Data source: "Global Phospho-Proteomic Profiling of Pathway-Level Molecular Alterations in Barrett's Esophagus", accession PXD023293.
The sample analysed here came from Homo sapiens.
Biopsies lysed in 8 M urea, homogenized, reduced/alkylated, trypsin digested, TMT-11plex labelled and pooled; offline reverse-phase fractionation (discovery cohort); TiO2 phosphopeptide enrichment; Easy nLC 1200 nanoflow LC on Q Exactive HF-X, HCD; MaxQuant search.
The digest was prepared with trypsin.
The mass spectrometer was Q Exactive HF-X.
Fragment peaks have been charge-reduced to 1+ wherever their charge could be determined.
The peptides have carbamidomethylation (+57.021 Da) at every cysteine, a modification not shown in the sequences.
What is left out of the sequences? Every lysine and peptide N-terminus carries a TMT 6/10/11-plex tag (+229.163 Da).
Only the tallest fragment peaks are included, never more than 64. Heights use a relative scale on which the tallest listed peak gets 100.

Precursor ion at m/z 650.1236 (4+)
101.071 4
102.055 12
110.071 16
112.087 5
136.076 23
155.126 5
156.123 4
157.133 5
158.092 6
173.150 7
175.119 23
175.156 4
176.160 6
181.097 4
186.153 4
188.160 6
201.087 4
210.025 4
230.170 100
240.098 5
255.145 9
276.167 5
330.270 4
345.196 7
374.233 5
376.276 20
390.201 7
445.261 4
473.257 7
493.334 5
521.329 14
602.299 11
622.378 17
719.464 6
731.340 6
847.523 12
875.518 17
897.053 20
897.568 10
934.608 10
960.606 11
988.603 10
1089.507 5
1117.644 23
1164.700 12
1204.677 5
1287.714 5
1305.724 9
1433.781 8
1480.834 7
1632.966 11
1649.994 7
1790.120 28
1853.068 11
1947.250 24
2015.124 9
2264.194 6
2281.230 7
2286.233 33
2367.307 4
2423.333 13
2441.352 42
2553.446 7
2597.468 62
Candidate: CKQLESTQTESNKK
Probability: 99%
PTMs: only the fixed ones | Monoisotopic mass: 2596.4666 Da | Mass error: -0.5 ppm | Share of listed intensity explained: 43% | Cleavages seen: 10 of 13 | Protein match: Kinesin-1 heavy chain (KIF5B, P33176) | Precursor neutral mass: 2596.465 Da | Residues whose order the peaks leave open: T9-E10, S11-K13
Annotated peaks: 376.276 = y1, 934.608 = y4, 1164.700 = y6, 1480.834 = y9, 390.201 = b1, 374.233 = b2 2+, 875.518 = b3, 988.603 = b4, 1117.644 = b5, 1204.677 = b6, 1305.724 = b7, 1433.781 = b8, 1287.714 = b7-H2O, 719.464 = a2, 847.523 = a3, 960.606 = a4, 2597.468 = prec, 101.071 = imm(Q), 102.055 = imm(E), 230.170 = intact tag